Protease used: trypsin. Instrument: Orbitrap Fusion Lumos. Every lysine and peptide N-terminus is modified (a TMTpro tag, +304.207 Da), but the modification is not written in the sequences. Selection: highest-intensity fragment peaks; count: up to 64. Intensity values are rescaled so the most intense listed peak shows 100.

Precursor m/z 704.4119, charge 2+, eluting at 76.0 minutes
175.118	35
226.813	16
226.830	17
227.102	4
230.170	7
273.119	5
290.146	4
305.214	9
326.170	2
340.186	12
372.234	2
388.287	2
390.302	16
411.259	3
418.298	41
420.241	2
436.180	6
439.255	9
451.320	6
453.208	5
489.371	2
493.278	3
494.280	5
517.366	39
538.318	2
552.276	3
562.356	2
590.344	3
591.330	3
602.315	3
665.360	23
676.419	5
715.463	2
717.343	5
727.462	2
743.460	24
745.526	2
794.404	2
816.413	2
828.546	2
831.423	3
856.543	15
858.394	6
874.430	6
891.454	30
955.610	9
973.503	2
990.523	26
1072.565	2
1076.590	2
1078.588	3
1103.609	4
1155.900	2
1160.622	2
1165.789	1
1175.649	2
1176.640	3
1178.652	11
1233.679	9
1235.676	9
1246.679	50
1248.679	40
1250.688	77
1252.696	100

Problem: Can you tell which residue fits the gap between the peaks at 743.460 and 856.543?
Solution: Gap: 113.083 | Match: leucine or isoleucine (L/I) | Residue mass: 113.084

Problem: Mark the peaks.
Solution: 175.118 -> y(1), 290.146 -> y(2), 453.208 -> y(3), 552.276 -> y(4), 665.360 -> y(5), 794.404 -> y(6), 891.454 -> y(7), 990.523 -> y(8), 418.298 -> b(1), 517.366 -> b(2), 743.460 -> b(4), 856.543 -> b(5), 955.610 -> b(6), 273.119 -> y(2)-NH3, 436.180 -> y(3)-NH3, 874.430 -> y(7)-NH3, 973.503 -> y(8)-NH3, 390.302 -> a(1), 489.371 -> a(2), 715.463 -> a(4), 828.546 -> a(5), 326.170 -> internal VPE, 340.186 -> internal PEL, 439.255 -> internal VPEL, 602.315 -> internal PELVY, 717.343 -> internal PELVYD, 305.214 -> whole tag

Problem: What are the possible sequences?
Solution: IVPELVYDR - confident